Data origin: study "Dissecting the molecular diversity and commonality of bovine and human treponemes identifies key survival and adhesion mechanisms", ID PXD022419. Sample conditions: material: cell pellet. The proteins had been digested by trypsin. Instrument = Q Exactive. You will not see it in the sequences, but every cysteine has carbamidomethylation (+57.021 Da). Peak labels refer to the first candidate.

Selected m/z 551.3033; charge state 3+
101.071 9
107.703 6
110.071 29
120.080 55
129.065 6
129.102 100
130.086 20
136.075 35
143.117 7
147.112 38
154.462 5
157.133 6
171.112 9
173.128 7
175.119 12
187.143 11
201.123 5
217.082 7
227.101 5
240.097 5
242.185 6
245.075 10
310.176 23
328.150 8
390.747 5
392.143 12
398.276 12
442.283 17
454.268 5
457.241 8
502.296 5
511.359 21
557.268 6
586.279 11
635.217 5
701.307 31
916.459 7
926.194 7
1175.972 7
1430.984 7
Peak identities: [(120.080, "immonium F"), (129.102, "y1-18"), (130.086, "y1-17"), (136.075, "immonium Y"), (143.117, "a2"), (147.112, "y1"), (171.112, "b2"), (217.082, "internal-DE-28"), (227.101, "internal-PE"), (242.185, "internal-LK"), (245.075, "internal-DE"), (310.176, "y2"), (328.150, "internal-PET"), (392.143, "internal-DEF"), (398.276, "internal-GLKV"), (457.241, "y3"), (511.359, "b5"), (586.279, "y4"), (701.307, "y5")]
Possible peptides: {"LGLKVPETIDEFYK": "near certain"}
Calculated monoisotopic mass: 1650.8869 Da
Mass error: +0.7 ppm
Explained intensity: 71%
Measured neutral mass: 1650.888 Da
Residues whose order the peaks leave open: L1-G2, L3-V5, P6-I9